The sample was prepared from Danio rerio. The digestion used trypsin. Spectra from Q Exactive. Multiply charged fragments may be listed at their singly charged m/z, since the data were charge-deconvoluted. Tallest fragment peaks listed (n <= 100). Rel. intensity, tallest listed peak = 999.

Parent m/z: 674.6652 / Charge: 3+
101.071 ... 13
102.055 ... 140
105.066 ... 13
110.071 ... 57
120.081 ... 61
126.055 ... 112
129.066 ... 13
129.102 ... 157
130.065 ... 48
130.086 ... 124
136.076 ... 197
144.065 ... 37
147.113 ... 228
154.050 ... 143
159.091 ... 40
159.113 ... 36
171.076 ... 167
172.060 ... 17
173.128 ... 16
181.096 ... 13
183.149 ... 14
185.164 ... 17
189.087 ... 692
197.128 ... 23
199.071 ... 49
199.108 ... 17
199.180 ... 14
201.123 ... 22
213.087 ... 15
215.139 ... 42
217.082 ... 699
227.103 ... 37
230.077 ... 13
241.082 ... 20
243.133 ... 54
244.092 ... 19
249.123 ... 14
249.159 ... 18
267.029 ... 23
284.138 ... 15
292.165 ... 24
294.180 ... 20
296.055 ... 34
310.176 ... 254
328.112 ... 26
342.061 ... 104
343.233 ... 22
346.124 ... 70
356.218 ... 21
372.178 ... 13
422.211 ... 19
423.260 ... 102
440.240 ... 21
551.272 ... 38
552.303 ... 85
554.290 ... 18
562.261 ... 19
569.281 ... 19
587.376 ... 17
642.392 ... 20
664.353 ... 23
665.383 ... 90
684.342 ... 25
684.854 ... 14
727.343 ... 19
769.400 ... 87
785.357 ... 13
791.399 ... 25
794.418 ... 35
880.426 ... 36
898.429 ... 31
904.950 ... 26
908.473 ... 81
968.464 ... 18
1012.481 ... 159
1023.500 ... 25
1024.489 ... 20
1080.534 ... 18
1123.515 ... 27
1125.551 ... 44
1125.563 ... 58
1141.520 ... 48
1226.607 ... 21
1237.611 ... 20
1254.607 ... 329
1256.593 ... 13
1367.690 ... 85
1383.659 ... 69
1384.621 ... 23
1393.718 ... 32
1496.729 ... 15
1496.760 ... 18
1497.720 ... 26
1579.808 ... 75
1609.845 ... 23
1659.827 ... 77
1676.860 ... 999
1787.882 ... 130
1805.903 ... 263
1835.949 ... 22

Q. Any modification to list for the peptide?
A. No, nothing to report.

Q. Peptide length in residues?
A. Residue count: 16.

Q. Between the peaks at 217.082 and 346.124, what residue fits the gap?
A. The gap comes to 129.042. The residue that fits is glutamate (E), residue mass 129.043.

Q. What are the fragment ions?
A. imm. E at 102.055, y_1-H2O at 129.102, y_1-NH3 at 130.086, imm. Y at 136.076, y_1 at 147.113, imm. W at 159.091, a_2 at 189.087, int. IT-H2O at 197.128, b_2-H2O at 199.071, int. EP-CO at 199.108, int. IT at 215.139, b_2 at 217.082, int. EP at 227.103, int. DN at 230.077, int. EL at 243.133, int. NE at 244.092, int. PW at 284.138, y_2-H2O at 292.165, y_2 at 310.176, b_3-H2O at 328.112, b_3 at 346.124, int. LEL at 356.218, int. ELE at 372.178, y_3 at 423.260, int. PWR at 440.240, y_4 at 552.303, int. EPWR at 569.281, y_5 at 665.383, int. PWRITD at 769.400, b_6 at 785.357, b_7-H2O at 880.426, y_7 at 908.473, y_8 at 1023.500, y_11 at 1393.718, y_12 at 1579.808, y_13-NH3 at 1659.827, y_13 at 1676.860, y_14-H2O at 1787.882, y_14 at 1805.903

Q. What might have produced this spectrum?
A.
1. SEEPWRITDNELELYK, 0.99

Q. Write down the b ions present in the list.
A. b2, b3 and b6.